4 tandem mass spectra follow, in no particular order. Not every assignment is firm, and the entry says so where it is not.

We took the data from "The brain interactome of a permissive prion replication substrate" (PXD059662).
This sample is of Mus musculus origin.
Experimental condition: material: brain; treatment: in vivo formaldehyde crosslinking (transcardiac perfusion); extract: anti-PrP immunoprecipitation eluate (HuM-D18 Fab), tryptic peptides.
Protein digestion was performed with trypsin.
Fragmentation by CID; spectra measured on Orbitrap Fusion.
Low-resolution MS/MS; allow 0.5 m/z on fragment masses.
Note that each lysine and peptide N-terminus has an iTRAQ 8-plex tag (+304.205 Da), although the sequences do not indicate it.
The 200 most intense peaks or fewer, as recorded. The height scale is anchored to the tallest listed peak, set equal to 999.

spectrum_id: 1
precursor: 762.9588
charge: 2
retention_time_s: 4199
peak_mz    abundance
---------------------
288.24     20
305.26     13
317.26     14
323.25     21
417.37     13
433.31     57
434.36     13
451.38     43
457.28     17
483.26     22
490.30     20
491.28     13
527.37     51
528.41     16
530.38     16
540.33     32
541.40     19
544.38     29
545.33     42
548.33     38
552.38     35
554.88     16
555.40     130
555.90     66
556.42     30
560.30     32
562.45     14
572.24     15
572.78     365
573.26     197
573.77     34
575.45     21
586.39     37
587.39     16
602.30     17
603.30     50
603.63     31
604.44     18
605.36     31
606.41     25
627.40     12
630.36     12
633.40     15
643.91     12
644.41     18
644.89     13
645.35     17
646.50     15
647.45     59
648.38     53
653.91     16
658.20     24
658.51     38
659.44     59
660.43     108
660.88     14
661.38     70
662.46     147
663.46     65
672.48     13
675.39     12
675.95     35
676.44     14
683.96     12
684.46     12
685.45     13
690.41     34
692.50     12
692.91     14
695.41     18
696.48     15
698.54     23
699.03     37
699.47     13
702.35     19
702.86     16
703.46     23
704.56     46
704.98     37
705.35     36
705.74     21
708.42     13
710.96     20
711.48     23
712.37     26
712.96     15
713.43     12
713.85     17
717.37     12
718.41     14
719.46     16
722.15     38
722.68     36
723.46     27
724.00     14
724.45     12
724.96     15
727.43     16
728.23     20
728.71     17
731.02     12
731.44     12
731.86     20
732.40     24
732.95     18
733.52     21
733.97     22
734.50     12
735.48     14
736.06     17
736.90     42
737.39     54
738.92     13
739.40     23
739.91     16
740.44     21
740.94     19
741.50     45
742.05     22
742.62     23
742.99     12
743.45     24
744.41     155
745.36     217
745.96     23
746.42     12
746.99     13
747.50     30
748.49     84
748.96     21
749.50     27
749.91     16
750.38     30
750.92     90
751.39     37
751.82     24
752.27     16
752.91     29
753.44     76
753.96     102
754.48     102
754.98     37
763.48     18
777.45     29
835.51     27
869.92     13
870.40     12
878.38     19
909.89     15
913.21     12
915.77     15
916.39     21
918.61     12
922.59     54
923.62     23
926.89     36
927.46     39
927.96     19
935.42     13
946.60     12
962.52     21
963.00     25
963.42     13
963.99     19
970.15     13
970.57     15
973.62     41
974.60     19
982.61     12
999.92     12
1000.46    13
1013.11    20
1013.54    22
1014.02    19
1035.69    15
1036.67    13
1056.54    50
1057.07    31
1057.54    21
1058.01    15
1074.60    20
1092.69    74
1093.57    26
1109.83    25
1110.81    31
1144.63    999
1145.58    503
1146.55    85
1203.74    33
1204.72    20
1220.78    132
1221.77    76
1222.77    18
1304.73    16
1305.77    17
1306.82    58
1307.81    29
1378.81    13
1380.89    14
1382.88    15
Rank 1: QGLSSPVTK
Match confidence: 65%
Not ruled out: none
What each peak is:
mz,ion
451.38,y1
490.30,b2
552.38,y2
575.45,a3
586.39,b3-17
587.39,b3-17 isotope
603.30,b3
662.46,a4
690.41,b4
748.49,y4
753.96,p-18^2+
777.45,b5
835.51,y5
922.59,y6
923.62,y6 isotope
973.62,b7
974.60,b7 isotope
1056.54,b8-18
1092.69,y8
1093.57,y8 isotope

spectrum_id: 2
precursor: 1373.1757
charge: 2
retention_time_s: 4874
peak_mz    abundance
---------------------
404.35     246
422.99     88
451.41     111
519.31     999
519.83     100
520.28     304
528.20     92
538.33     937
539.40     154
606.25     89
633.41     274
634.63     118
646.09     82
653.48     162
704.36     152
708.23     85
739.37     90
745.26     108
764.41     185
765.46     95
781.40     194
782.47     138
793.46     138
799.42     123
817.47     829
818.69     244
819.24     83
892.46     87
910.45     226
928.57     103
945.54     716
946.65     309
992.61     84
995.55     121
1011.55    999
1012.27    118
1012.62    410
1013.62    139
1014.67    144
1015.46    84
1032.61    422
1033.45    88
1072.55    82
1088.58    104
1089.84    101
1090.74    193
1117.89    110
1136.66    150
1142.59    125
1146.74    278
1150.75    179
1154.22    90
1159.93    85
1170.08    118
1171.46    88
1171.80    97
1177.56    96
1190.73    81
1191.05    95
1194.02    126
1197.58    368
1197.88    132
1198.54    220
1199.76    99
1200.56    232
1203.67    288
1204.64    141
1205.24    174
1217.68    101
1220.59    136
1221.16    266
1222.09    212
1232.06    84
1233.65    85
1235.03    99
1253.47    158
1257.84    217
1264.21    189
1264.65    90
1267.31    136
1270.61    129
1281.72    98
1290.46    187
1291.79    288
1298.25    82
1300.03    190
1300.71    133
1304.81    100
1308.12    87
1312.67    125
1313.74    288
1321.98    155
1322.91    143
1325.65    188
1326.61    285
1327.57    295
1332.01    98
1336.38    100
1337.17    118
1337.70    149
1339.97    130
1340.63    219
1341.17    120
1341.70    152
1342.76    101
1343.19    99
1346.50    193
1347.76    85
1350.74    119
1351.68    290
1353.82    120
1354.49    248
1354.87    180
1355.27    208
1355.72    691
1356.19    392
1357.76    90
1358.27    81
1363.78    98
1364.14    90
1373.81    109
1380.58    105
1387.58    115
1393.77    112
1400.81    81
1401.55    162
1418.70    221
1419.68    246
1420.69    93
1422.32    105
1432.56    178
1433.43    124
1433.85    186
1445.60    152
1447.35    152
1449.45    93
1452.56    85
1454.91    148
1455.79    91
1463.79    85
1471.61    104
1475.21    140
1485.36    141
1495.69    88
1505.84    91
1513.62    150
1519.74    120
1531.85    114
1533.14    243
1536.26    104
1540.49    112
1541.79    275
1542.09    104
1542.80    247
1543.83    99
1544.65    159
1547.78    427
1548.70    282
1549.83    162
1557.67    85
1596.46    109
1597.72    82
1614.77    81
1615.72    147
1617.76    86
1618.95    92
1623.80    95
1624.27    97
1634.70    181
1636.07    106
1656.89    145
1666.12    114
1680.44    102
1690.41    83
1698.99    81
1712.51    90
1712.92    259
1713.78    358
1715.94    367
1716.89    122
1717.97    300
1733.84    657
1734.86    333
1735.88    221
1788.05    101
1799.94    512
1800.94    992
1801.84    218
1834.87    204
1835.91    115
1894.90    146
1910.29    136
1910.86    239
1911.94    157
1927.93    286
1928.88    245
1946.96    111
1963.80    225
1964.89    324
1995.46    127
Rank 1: VDNALQSGNSQESVTEQDSK selected as M+1
Match confidence: 55%
Not ruled out: VDNALQSGN[Deamidated]SQESVTEQDSK (25%); VDNALQSGNSQ[Deamidated]ESVTEQDSK (5%)
What each peak is for the first candidate:
mz,ion
404.35,b1
451.41,y1
519.31,b2
538.33,y2
539.40,y2 isotope
633.41,b3
653.48,y3
704.36,b4
764.41,y4-17
765.46,y4-17 isotope
781.40,y4
799.42,b5-18
817.47,b5
892.46,y5-18
910.45,y5
928.57,b6-17
945.54,b6
946.65,b6 isotope
1011.55,y6
1032.61,b7
1033.45,b7 isotope
1072.55,b8-17
1197.58,y8
1203.67,b9
1204.64,b9 isotope
1326.61,y9
1327.57,y9 isotope
1363.78,p-18^2+
1418.70,b11
1419.68,b11 isotope
1541.79,y11
1547.78,b12
1548.70,b12 isotope
1617.76,b13-17
1618.95,b13-17 isotope
1712.92,y13
1715.94,b14-18
1733.84,b14
1734.86,b14 isotope
1799.94,y14
1834.87,b15
1835.91,b15 isotope
1910.86,y15-17
1911.94,y15-17 isotope
1927.93,y15
1928.88,y15 isotope
1946.96,b16-17

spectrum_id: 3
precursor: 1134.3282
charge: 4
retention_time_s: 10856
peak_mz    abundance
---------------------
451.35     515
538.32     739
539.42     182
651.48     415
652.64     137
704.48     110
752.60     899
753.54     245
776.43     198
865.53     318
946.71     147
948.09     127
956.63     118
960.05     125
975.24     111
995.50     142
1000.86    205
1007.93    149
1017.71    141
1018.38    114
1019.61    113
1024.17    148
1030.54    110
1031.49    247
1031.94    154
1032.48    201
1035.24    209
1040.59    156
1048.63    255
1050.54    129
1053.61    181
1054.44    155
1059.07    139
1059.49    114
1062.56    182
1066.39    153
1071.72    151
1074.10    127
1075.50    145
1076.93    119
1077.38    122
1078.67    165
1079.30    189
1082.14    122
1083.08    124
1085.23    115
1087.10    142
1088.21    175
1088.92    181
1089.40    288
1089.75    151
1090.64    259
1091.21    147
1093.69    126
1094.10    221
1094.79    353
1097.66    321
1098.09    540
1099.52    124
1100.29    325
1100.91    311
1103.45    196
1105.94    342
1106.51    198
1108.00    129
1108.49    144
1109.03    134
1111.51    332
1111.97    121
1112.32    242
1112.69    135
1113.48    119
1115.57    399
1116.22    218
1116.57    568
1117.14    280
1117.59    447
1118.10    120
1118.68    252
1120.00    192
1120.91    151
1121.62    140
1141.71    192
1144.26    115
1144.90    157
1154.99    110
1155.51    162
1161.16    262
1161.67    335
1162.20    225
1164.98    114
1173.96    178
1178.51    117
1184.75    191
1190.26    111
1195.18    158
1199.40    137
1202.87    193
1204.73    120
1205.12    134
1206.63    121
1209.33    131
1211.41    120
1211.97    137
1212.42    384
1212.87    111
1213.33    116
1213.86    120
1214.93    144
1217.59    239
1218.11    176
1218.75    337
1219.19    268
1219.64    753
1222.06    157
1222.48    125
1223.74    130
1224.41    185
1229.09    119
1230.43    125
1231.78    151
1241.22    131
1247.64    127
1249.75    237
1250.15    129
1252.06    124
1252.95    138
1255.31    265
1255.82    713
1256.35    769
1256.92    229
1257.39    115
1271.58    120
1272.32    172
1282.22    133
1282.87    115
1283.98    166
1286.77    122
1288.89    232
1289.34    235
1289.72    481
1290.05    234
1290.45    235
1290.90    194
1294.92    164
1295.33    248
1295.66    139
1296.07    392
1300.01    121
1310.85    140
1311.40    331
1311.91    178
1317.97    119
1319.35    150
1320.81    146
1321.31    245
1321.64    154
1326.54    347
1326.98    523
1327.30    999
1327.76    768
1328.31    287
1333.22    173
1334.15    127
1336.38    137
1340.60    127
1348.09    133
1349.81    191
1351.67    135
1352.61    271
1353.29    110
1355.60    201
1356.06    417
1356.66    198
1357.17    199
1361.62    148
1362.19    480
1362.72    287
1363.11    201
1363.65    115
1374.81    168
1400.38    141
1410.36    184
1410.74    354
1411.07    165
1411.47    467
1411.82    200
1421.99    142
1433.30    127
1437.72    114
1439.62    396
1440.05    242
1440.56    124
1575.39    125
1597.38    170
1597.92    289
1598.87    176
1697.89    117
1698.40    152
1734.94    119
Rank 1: VDNALQSGNSQESVTEQ[Deamidated]DSKDSTYSLSSTLTLSK selected as M+1
Match confidence: 25%
Not ruled out: VDNALQ[Deamidated]SGNSQESVTEQDSKDSTYSLSSTLTLSK selected as M+1 (25%); VDNALQSGN[Deamidated]SQ[Deamidated]ESVTEQDSKDSTYSLSSTLTLSK (5%); VDN[Deamidated]ALQSGNSQ[Deamidated]ESVTEQDSKDSTYSLSSTLTLSK (5%)
What each peak is for the first candidate:
mz,ion
451.35,y1
538.32,y2
539.42,y2 isotope
651.48,y3
652.64,y3 isotope
704.48,b4
752.60,y4
753.54,y4 isotope
865.53,y5
1053.61,y7
1421.99,b21^2+
1597.38,b24^2+

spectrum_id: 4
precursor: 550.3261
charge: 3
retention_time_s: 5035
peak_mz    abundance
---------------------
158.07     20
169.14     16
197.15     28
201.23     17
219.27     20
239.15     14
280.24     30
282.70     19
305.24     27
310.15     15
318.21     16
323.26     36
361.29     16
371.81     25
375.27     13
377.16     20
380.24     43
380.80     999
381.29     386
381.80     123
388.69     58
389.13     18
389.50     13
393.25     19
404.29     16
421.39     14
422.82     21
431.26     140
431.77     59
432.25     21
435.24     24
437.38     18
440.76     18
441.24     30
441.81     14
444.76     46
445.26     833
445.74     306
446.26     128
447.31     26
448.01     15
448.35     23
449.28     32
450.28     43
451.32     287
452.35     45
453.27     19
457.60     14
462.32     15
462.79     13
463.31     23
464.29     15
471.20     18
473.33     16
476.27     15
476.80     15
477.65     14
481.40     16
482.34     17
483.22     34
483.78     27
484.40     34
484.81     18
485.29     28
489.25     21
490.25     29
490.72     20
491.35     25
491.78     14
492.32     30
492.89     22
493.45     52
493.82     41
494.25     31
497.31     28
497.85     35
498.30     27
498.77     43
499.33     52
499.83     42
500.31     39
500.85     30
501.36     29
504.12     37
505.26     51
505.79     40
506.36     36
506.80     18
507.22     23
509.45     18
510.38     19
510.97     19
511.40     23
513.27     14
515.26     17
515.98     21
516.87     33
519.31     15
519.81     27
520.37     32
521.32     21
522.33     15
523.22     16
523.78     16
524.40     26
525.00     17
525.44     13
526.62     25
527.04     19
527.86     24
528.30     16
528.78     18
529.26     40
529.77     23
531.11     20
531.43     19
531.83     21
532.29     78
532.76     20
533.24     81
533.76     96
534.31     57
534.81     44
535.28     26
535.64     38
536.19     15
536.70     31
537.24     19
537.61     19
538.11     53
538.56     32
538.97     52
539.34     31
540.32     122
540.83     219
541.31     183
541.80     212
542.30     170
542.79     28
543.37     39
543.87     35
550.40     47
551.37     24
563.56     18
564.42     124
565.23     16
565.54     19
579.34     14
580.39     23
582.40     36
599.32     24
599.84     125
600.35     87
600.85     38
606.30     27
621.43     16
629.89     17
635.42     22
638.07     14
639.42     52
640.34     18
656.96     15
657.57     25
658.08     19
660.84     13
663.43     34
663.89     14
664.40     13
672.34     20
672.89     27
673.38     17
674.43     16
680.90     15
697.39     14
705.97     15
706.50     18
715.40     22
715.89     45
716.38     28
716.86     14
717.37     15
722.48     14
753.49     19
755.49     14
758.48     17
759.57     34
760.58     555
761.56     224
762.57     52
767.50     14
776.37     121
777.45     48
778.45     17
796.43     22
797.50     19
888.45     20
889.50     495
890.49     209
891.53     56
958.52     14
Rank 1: GGQDNIPVLK
Match confidence: 90%
Not ruled out: none
What each peak is:
mz,ion
380.80,y4^2+
445.26,b6^2+
451.32,y1
452.35,y1 isotope
564.42,y2
565.23,y2 isotope
599.84,b9^2+
663.43,y3
760.58,y4
761.56,y4 isotope
776.37,b5
777.45,b5 isotope
889.50,b6
890.49,b6 isotope